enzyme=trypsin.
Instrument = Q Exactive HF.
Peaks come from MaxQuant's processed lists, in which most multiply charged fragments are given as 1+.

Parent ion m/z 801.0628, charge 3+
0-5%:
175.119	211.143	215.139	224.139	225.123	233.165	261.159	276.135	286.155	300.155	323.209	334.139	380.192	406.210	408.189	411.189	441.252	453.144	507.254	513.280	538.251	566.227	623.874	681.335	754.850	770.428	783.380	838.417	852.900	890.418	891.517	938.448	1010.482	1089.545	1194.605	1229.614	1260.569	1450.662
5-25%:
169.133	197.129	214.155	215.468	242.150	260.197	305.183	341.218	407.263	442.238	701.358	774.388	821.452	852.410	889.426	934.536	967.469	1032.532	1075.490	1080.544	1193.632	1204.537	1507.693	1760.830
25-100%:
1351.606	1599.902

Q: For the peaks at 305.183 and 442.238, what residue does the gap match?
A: The residue mass of histidine (H) is 137.059, which matches the gap of 137.055.

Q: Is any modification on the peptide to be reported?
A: No reportable modification.

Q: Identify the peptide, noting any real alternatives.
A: QIVWNGPVGVFEWDNFAHGTK
Confidence: 0.99

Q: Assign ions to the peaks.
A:
214.155	a2
224.139	b2-H2O
225.123	b2-NH3
242.150	b2
305.183	y3
323.209	b3-H2O
341.218	b3
442.238	y4
513.280	y5
538.251	y9 2+
681.335	b6-NH3
774.388	y7
852.410	y15 2+
889.426	y8
1075.490	y9
1204.537	y10
1351.606	y11
1450.662	y12
1507.693	y13
1760.830	y16

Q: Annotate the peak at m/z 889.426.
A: Ion y8 is the peak at m/z 889.426: the last 8 residues (DNFAHGTK), charge 1+.

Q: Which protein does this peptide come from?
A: Phosphoglycerate kinase (pgk1, Q7ZV29), residues 333 to 353.

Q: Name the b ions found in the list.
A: b2 and b3.